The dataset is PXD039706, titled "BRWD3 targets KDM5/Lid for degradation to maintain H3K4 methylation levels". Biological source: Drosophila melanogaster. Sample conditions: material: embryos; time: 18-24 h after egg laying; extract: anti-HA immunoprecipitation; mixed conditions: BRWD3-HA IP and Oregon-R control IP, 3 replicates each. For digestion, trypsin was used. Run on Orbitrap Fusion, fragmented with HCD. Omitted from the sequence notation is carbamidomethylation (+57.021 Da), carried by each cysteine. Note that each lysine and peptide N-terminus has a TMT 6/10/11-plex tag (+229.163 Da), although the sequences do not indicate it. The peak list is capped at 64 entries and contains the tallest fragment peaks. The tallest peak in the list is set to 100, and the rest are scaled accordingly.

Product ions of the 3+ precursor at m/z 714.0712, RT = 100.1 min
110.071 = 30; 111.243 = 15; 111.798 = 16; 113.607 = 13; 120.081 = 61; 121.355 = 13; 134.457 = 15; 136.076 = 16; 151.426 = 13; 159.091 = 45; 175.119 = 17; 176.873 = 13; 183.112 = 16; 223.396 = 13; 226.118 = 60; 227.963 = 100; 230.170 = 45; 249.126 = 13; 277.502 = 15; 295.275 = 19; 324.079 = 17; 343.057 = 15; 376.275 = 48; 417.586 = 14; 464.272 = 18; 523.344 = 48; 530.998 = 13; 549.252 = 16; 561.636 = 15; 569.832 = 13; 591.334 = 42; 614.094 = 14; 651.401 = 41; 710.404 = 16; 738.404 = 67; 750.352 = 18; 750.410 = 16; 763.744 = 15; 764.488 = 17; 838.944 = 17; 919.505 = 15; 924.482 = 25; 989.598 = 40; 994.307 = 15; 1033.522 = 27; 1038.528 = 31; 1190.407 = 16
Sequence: DFVFWNIPQIQFK, probability 0.99
PTMs: only the fixed ones
Formula: C100[13C]8H156N20[15N]2O23
Monoisotopic mass: 2139.1923 Da
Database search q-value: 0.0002
Organism: Drosophila melanogaster
Observed mass: 2139.192 Da
Residues whose order the peaks leave open: D1-V3, P8-Q9
Peak identities:
110.071 = 30 (n/a); 111.243 = 15 (n/a); 111.798 = 16 (n/a); 113.607 = 13 (n/a); 120.081 = 61 (immonium F); 121.355 = 13 (n/a); 134.457 = 15 (n/a); 136.076 = 16 (n/a); 151.426 = 13 (n/a); 159.091 = 45 (immonium W); 175.119 = 17 (n/a); 176.873 = 13 (n/a); 183.112 = 16 (n/a); 223.396 = 13 (n/a); 226.118 = 60 (int PQ); 227.963 = 100 (n/a); 230.170 = 45 (tag ion); 249.126 = 13 (n/a); 277.502 = 15 (n/a); 295.275 = 19 (n/a); 324.079 = 17 (n/a); 343.057 = 15 (n/a); 376.275 = 48 (y1); 417.586 = 14 (n/a); 464.272 = 18 (a2); 523.344 = 48 (y2); 530.998 = 13 (n/a); 549.252 = 16 (n/a); 561.636 = 15 (n/a); 569.832 = 13 (n/a); 591.334 = 42 (b3); 614.094 = 14 (n/a); 651.401 = 41 (y3); 710.404 = 16 (a4); 738.404 = 67 (b4); 750.352 = 18 (n/a); 750.410 = 16 (n/a); 763.744 = 15 (n/a); 764.488 = 17 (y4); 838.944 = 17 (n/a); 919.505 = 15 (n/a); 924.482 = 25 (b5); 989.598 = 40 (y6); 994.307 = 15 (n/a); 1033.522 = 27 (n/a); 1038.528 = 31 (b6); 1190.407 = 16 (n/a)